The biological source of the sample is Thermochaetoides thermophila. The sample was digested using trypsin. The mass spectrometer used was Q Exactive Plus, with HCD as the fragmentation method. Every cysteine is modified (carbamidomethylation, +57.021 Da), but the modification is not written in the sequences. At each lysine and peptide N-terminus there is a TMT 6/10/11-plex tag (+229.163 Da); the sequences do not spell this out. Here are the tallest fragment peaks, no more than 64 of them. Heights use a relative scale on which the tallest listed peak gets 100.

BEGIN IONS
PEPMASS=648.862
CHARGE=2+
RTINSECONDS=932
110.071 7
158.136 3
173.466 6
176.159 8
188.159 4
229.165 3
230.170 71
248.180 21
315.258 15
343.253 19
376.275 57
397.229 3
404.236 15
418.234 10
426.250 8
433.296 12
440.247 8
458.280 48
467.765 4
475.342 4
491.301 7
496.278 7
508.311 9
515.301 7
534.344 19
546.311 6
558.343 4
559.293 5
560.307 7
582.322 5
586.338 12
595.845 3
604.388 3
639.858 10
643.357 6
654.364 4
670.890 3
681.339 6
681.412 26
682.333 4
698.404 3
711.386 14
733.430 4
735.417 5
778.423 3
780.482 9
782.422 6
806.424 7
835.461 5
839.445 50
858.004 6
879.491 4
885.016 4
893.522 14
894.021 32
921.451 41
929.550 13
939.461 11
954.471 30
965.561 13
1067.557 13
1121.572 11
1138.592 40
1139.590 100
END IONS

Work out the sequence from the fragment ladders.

Precursor: m/z 648.862; charge: 2+; neutral mass: 1295.709 Da.

From the C-terminus, the y series, with water plus one proton (19.018) as its origin:
y1 376.275: +357.257 = K(+229.16)
y2 491.301: +115.026 = D
y3 654.364: +163.063 = Y
y4 711.386: +57.022 = G
y5 782.422: +71.036 = A
y6 839.445: +57.023 = G
y7 954.471: +115.026 = D
Remainder from the last y ion to MH+: 342.25 = L/I with the terminal +229.16

b series, read from the N-terminus, starting from a proton (1.007):
b1 343.253: +342.246 = L/I with the terminal +229.16
b2 458.280: +115.027 = D
b3 515.301: +57.021 = G
b4 586.338: +71.037 = A
b5 643.357: +57.019 = G
b6 806.424: +163.067 = Y
b7 921.451: +115.027 = D
MH+ - H2O - last b ion: 357.26 = K(+229.16)

It matches IDGAGYDK, which is 1295.713 Da by calculation. Telling L from I takes more than these masses.

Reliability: confident, 99%
Assigned peaks:
230.170 → tag ion
315.258 → a1+
343.253 → b1+
376.275 → y1+
458.280 → b2+
491.301 → y2+
515.301 → b3+
558.343 → a4+
586.338 → b4+
639.858 → precursor-H2O++
643.357 → b5+
654.364 → y3+
711.386 → y4+
778.423 → a6+
782.422 → y5+
806.424 → b6+
839.445 → y6+
921.451 → b7+
954.471 → y7+